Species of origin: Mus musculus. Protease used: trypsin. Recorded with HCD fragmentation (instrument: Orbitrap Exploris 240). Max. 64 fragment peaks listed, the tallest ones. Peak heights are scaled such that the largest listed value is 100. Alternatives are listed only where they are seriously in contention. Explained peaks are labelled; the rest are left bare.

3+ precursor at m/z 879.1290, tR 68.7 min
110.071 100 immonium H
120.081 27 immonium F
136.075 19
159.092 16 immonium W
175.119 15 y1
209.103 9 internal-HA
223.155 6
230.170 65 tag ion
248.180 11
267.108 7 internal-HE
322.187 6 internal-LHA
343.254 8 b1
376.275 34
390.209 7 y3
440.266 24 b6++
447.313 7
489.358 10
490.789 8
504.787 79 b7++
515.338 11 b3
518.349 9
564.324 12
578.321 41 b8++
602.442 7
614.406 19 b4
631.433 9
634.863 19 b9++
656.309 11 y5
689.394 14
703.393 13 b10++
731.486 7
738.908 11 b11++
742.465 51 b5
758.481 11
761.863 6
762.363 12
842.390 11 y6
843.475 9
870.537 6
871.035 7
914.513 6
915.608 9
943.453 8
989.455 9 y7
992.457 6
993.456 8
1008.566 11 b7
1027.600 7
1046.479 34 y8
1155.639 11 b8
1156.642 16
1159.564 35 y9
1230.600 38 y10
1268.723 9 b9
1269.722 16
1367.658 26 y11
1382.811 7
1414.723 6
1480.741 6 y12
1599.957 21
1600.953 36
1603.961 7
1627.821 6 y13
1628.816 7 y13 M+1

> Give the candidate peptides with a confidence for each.
- [TMT6plex]-IATVQHEFLHALGFWHEQSR (firm)

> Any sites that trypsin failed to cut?
Missed cleavages: none.

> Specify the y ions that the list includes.
y1, y3, y5, y6, y7, y8, y9, y10, y11, y12 and y13.

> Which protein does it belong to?
Meprin A subunit beta (Mep1b, Q61847), residues 148 to 167.

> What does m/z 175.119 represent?
The signal at m/z 175.119 is annotated y1: the last residue (R), charge 1+.